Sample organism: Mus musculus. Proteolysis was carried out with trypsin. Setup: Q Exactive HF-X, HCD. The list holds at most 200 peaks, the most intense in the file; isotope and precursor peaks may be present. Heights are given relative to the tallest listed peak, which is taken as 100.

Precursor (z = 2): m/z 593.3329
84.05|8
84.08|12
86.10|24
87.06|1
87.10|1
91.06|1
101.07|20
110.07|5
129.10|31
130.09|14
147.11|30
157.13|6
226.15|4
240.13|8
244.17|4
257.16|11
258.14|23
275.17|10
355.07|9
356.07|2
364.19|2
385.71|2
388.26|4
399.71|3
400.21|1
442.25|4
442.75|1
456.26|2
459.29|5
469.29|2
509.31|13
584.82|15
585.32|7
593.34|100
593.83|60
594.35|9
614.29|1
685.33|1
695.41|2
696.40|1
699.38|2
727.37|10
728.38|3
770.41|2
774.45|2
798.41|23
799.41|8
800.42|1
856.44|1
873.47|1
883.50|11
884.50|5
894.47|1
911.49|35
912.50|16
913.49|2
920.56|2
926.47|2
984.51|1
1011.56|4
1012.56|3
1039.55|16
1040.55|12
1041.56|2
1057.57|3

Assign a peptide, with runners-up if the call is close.
  LAQREEALQK - 0.99

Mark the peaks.
b8+ 911.49, y1-H2O+ 129.10, y1+ 147.11, immonium L/I 86.10, b7+ 798.41, y2-NH3+ 258.14, immonium Q 101.07, b9+ 1039.55, b8+ isotope 912.50, parent-NH3++ 584.82, y1-NH3+ 130.09, immonium K-NH3 84.08, b9+ isotope 1040.55, a8+ 883.50, y2-H2O+ 257.16, b6+ 727.37, y2+ 275.17, b7+ isotope 799.41, immonium E-H2O 84.05, parent-NH3++ isotope 585.32, a2+ 157.13, a8+ isotope 884.50, y4+ 459.29, a9+ 1011.56, y3+ 388.26, b7++ 399.71, b6+ isotope 728.38, a9+ isotope 1012.56, b9+ 2nd isotope 1041.56, b4+ 469.29, a6+ 699.38, b8++ 456.26, b8+ 2nd isotope 913.49, a7+ 770.41, b6++ 364.19, b7++ isotope 400.21, y7-NH3+ 856.44, y8-NH3+ 984.51, b7+ 2nd isotope 800.42, immonium L/I isotope 87.10, b8-NH3+ 894.47

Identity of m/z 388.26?
The ion y3+ gives the peak at m/z 388.26; it corresponds to the last 3 residues (LQK), charge 1+.

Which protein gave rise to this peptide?
Ribonuclease 3 (Drosha, Q5HZJ0), residues 817 to 826 (shared; other genes: 1).